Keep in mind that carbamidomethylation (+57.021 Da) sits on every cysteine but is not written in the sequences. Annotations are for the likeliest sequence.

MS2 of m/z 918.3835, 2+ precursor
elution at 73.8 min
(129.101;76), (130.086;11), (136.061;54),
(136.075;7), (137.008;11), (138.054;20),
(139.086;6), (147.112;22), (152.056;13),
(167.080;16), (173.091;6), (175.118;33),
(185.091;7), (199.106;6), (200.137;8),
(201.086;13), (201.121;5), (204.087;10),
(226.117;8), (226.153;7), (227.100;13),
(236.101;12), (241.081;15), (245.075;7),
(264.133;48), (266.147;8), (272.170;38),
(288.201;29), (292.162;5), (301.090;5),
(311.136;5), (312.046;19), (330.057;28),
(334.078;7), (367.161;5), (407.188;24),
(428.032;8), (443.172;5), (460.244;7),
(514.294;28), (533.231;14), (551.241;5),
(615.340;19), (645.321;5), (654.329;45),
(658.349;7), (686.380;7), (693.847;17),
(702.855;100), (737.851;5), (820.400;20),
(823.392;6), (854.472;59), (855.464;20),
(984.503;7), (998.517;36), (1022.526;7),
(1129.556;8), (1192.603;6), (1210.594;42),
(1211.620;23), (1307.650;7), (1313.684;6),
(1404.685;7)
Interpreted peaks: 167.080 (b2-H3PO4), 173.091 (int AT), 175.118 (y1), 185.091 (int SP), 199.106 (int TP), 227.100 (int PE), 288.201 (y2), 292.162 (int PPP), 334.078 (b3-H3PO4), 367.161 (int PPDG), 407.188 (int PPPD), 514.294 (y4), 551.241 (int PPPDGS), 615.340 (y5), 645.321 (y13-H2O++), 654.329 (y13++), 686.380 (y6), 693.847 (y14-H2O++), 702.855 (y14++), 854.472 (y8), 998.517 (y10), 1192.603 (y12-H2O), 1210.594 (y12), 1307.650 (y13), 1404.685 (y14)
Sequence: S[Phospho]PS[Phospho]PPPDGSPAATPEIR, 99%
Chemical formula: C72H116N20O32P2; Mass error: -0.8 ppm; Intensity explained: 47%; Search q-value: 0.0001; Protein: Myc box-dependent-interacting protein 1 (Bin1, O08839); Species: Rattus norvegicus; Order not fixed by the main ion series: S1-S3, P6-D7, G8-S9, P10-A11, P14-E15

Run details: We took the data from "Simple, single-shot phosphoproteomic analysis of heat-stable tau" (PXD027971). Species listed for the study: Macaca mulatta and Rattus norvegicus. Protease: trypsin. Data acquired on Q Exactive.